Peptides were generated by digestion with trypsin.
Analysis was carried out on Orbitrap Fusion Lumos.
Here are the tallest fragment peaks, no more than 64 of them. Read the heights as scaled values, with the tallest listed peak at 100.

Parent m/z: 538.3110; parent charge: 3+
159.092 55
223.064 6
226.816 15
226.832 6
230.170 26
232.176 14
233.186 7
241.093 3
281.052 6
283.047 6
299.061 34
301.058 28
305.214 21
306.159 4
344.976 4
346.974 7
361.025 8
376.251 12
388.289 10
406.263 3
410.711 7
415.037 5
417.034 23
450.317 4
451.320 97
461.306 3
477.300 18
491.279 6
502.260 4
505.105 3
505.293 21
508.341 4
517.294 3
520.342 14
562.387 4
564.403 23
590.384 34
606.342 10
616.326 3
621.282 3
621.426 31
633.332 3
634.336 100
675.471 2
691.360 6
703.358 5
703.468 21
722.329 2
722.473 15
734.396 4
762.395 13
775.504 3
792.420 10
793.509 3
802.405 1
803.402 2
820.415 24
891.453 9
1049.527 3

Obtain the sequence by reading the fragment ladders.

Precursor: m/z 538.3110; charge: 3+; neutral mass: 1611.911 Da.

Take water plus a proton (19.018) as the start and read the y series from the C-terminus:
y1 451.320: +432.302 = K(+304.21)
y2 564.403: +113.083 = L/I
y3 621.426: +57.023 = G
y4 722.473: +101.047 = T
y5 793.509: +71.036 = A
MH+ minus the last y ion: 819.41 = a gap, left open

The b series is read from the N-terminus and starts from a proton (1.007):
b1 376.251: +375.244 = A with the terminal +304.21
b2 505.293: +129.042 = E
b3 634.336: +129.043 = a gap consistent with E
b4 820.415: +186.079 = W
b5 891.453: +71.038 = A
b7 1049.527: +158.074 = tentatively A + S, or G + T, order unknown
Delta mass, final b ion to full peptide (MH+ minus water): 545.38 = tentatively K(+304.21) + L/I, order unknown

These singly charged ions give only part of the sequence: (+304.21)-AE[129.043 Da]WATGLK(+304.21). L = Leu or Ile.

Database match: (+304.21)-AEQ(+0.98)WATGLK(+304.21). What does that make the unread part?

129.043 Da is Q(+0.98), whose residues add up to 129.043.
The peptide's calculated mass is 1611.912 Da.

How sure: confident
Fragment ions:
imm(W)	159.092
whole tag	305.214
b1	376.251
y1	451.320
a2	477.300
b2	505.293
y2	564.403
a3	606.342
b3-18	616.326
y3	621.426
b3	634.336
y4	722.473
y5-18	775.504
a4	792.420
y5	793.509
b4-18	802.405
b4	820.415
b5	891.453
b7	1049.527